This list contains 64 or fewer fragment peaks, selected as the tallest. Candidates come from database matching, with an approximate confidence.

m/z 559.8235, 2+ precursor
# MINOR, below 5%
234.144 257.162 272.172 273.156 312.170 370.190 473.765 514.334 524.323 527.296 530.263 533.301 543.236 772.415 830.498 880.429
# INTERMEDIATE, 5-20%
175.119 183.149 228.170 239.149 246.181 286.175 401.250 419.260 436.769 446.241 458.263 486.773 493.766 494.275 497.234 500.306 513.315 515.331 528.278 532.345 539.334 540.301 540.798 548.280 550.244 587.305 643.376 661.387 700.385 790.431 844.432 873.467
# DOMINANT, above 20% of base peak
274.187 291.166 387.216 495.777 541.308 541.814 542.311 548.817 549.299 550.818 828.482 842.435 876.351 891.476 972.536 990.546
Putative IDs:
* KVTQ(+0.98)EIKGSK 99%
PTMs: deamidation on Q4
Elemental formula: C48H87N13O17
Calculated mass: 1117.6343 Da
Bonds covered: 9 of 9
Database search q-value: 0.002
Stretches of unproven order: none
What each peak is: prec-H2O^2 (550.818), y8 (891.476), y9 (990.546), y9^2 (495.777), b9 (972.536), y3 (291.166), b7 (828.482), y8-H2O (873.467), y6 (661.387), b6 (700.385), b9^2 (486.773), y7 (790.431), y5 (532.345), b2 (228.170), b4 (458.263), y8^2 (446.241), y4-H2O (401.250), b5 (587.305), y4 (419.260), y6-H2O (643.376), y5-H2O (514.334), y3-H2O (273.156), y2 (234.144), y7-H2O (772.415)

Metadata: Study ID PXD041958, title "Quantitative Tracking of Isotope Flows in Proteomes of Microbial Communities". The study develops a proteomic stable isotope probing method that identifies and quantifies 15N incorporation into thousands of proteins from microbial community samples. It was validated with acid mine drainage biofilm standards of known 15N enrichment and then used to follow 15N flow from established into regrowing biofilms over time. These runs are repeat injections of one dynamic SIP sample at the first time point. Experimental condition: organism: acid mine drainage microbial community; material: biofilm; time: time point 0; setting: laboratory bioreactor, 40 °C, aerobic. Enzyme used for proteolysis: trypsin. Mass spectrometer LTQ Orbitrap Velos, fragmentation CID.